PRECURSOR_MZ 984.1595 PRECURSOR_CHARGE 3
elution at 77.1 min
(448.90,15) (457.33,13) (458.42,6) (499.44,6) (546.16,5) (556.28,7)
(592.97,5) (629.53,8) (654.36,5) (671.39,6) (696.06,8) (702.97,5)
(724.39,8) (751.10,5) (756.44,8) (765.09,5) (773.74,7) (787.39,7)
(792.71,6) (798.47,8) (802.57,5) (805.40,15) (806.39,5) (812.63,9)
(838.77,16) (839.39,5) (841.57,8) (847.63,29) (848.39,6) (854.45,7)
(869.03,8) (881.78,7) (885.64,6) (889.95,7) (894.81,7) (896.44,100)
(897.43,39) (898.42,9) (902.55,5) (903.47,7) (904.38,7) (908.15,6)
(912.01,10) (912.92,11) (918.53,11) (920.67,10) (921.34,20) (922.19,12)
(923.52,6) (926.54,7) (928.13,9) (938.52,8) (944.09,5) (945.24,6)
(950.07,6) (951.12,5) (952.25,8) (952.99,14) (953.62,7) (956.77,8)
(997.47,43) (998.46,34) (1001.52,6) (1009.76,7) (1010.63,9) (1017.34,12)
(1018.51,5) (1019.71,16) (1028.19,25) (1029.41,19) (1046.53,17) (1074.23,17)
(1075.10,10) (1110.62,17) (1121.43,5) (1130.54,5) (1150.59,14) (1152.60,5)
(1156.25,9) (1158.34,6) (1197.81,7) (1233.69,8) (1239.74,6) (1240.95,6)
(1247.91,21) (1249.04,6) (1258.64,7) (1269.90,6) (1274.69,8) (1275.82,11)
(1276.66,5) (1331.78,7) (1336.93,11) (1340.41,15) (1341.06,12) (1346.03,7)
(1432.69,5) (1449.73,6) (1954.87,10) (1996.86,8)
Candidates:
1. IM(ox)DSGTAILQDLGTNFFLTPQDVGQPR 99%
Mods: oxidation on M2
Error: +0.8 ppm
Matched intensity: 50%
Cleavages seen: 14 of 26
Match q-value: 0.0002
From protein: Ubiquitin-activating enzyme e1 (TCDM_08968, V5BB41)
Residues: 57-83
Protein's organism: Trypanosoma cruzi
Neutral mass: 2949.457 Da
Stretches of unproven order: I1-I8, D11-L12, G13-T14, P20-Q21, G24-Q25, P26-R27
Interpreted peaks: 448.90 y8++ | 457.33 y4+ | 499.44 y9++ | 556.28 y5+ | 654.36 y6-NH3+ | 671.39 y6+ | 702.97 y12++ | 787.39 b8-H2O+ | 805.40 b8+ | 806.39 b8+ iso1 | 838.77 y15++ or b16-H2O++ | 847.63 b16++ | 896.44 y8+ | 897.43 y8+ iso1 | 912.01 b17-H2O++ | 918.53 b9+ | 921.34 b17++ | 952.99 y17++ | 997.47 y9+ | 998.46 y9+ iso1 | 1017.34 y18++ | 1028.19 b19++ | 1046.53 b10+ | 1110.62 y10+ | 1239.74 y11-H2O+ | 1247.91 b23++ | 1274.69 b12+ | 1336.93 y25-H2O++ | 1340.41 b25++ | 1432.69 b14+

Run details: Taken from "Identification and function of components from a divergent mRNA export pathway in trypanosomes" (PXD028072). The biological material was derived from Trypanosoma cruzi Dm28c. Conditions of this sample: strain: Dm28c; genotype: wild type. The digestion used trypsin. MS used: LTQ Orbitrap XL ETD. Fragment masses are of low resolution, good to about 0.5 m/z.